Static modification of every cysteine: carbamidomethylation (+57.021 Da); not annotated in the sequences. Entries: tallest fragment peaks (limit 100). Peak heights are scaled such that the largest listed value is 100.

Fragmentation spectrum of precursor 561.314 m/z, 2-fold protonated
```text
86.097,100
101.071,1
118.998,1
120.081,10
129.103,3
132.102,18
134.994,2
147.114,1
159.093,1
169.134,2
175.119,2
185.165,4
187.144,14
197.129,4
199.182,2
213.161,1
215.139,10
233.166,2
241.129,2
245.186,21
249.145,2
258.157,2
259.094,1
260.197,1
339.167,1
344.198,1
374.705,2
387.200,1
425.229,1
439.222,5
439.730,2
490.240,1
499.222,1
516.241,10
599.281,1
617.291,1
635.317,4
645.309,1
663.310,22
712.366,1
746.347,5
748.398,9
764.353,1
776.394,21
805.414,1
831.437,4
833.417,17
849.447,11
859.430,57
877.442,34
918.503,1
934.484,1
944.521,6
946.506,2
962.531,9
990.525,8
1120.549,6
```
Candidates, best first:
1. TREEFLTLL | 99%
Theoretical neutral mass: 1120.6128 Da
Protein match: GTP cyclohydrolase 1 (FOL2, P51601)
Position in protein: 230-238
Species: Saccharomyces cerevisiae
Measured neutral mass: 1120.613 Da
Order not shown by the fragments: T1-R2
Assigned peaks: y1+ 132.10; y2+ 245.19; b2+ 258.16; b3+ 387.20; b4+ 516.24; b5+ 663.31; b6+ 776.39; b7+ 877.44; b7++ 439.22; b8+ 990.53; b2-NH3+ 241.13; b7-H2O+ 859.43; a5+ 635.32; a6+ 748.40; a7+ 849.45; a8+ 962.53; internal LT-CO 187.14; internal LT-H2O 197.13; internal LT 215.14; internal EE 259.09; immonium L/I 86.10; immonium F 120.08

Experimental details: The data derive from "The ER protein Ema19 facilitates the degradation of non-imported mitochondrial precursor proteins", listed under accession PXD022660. Species in the dataset: Chlamydomonas reinhardtii and Saccharomyces cerevisiae. The sample was digested using trypsin. The instrument was Q Exactive HF. Fragment peaks have been charge-reduced to 1+ wherever their charge could be determined.